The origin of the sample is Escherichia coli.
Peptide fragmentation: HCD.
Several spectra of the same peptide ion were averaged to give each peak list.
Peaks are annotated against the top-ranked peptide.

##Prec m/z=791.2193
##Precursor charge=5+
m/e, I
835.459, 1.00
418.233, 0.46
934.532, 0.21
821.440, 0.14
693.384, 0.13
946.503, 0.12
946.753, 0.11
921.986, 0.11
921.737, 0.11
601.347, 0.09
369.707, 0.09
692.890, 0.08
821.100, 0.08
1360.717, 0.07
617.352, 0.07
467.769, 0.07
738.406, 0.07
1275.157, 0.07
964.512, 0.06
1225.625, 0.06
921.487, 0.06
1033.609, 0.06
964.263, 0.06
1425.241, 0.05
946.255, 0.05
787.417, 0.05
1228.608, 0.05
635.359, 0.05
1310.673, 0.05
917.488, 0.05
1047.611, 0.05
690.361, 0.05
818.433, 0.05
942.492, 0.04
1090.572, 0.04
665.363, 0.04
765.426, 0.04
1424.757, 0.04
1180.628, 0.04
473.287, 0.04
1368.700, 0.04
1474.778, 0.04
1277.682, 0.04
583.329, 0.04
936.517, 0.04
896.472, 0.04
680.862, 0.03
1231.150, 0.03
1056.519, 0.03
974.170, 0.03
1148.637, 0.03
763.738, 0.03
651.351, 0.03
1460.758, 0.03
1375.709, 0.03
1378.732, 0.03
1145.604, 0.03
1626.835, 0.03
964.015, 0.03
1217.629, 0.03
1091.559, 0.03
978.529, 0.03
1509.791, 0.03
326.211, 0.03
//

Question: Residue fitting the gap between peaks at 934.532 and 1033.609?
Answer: Peak-to-peak difference 99.077; matches valine (V), residue mass 99.068.

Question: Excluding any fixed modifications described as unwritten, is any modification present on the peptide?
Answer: No, none to report.

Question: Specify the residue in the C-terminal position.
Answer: Arginine, written R.

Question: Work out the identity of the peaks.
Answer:
y4: 473.287
y5 +Q: 601.347
y6 +H: 738.406
y6 2+: 369.707
y7 +P: 835.459
y7 2+: 418.233
y9 +LV: 1047.611
y10 2+ +W: 617.352
y19 3+: 763.738
y20 2+ +A: 1180.628
y20 3+: 787.417
y21 2+ +T: 1231.150
y21 3+: 821.100
b9: 934.532
b9 2+: 467.769
b10 +V: 1033.609
b11 +D: 1148.637
b12 +E: 1277.682
b13 +T: 1378.732
b18 2+: 946.503
b27 2+: 1509.791
y7-NH3: 818.433
b13-H2O: 1360.717
b13-H2O 2+: 680.862
y21 3+ 13C: 821.440

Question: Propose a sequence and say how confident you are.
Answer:
- VAVTELAHIVDETLTANNLDRSQLDWLVPHQANLR [very high]